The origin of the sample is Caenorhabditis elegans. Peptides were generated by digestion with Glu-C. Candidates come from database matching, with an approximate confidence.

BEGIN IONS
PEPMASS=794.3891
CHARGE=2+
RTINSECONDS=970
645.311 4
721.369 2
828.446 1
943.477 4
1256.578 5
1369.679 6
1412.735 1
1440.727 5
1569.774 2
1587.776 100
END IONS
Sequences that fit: {"(+42.01)-SKKVDDLDPSELAE": "85%"}
Elemental formula: C67H110N16O28; Calculated mass: 1586.7675 Da; Precursor error: -2.5 ppm; Matched intensity: 95%; Protein: Similarity (CELE_Y110A7A.15, H2KZ41); Protein's organism: Caenorhabditis elegans; Order not fixed by the main ion series: S1-L7, P9-L12
Peak identities:
- y(6), 645.311
- y(13)-NH3²⁺, 721.369
- b(7), 828.446
- b(8), 943.477
- b(12), 1369.679
- a(13), 1412.735
- b(13), 1440.727
- precursor, 1587.776